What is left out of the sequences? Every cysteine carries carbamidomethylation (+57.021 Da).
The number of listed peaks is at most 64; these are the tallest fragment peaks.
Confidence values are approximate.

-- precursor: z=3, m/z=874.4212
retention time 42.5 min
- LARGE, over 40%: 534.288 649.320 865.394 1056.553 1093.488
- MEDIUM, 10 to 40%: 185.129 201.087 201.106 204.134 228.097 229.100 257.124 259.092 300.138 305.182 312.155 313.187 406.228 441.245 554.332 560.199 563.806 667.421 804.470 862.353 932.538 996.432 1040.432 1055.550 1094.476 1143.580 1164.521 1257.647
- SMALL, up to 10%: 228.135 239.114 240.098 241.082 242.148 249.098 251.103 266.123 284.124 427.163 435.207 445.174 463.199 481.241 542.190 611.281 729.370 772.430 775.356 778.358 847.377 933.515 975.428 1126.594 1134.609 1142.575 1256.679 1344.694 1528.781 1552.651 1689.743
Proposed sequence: ALQQLLHQHGMAEAPMSEN[Deamidated]GATTGK 0.99
PTMs: deamidation on N19; Matched intensity: 63%; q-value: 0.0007; Species: Leishmania mexicana; Residues whose order the peaks leave open: A1-L2, A12-E13, G20-A21, G24-K25
Interpreted peaks: 1093.488 (y11), 534.288 (y6), 865.394 (y9), 649.320 (y7), 996.432 (y10), 406.228 (y4), 257.124 (int. QQ), 560.199 (int. PMSEN[Deamidated]), 313.187 (b3), 305.182 (y3), 204.134 (y2), 185.129 (b2), 300.138 (int. APM), 229.100 (int. PM), 804.470 (b7), 201.106 (int. PM-CO), 441.245 (b4), 932.538 (b8), 667.421 (b6), 554.332 (b5), 563.806 (b10++), 1164.521 (y12), 1257.647 (b11), 201.087 (int. AE), 266.123 (int. HQ), 1528.781 (b14), 242.148 (int. LQ), 778.358 (y8), 1126.594 (b10), 445.174 (int. PMSE), 847.377 (y9-H2O), 729.370 (b13++), 1689.743 (y17), 1552.651 (y16)

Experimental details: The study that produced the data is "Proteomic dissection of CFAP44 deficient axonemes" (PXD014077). In terms of species, the sample is from Leishmania mexicana MHOM/GT/2001/U1103. Conditions of this sample: strain: MHOM/GT/2001/U1103 Cas9 T7; material: flagellar skeletons (axonemes) of promastigotes; genotype: parental (Cas9 T7); extract: detergent- and salt-insoluble flagellar skeleton fraction. The digesting enzyme was trypsin. Fragment spectra were generated by HCD and measured on Q Exactive.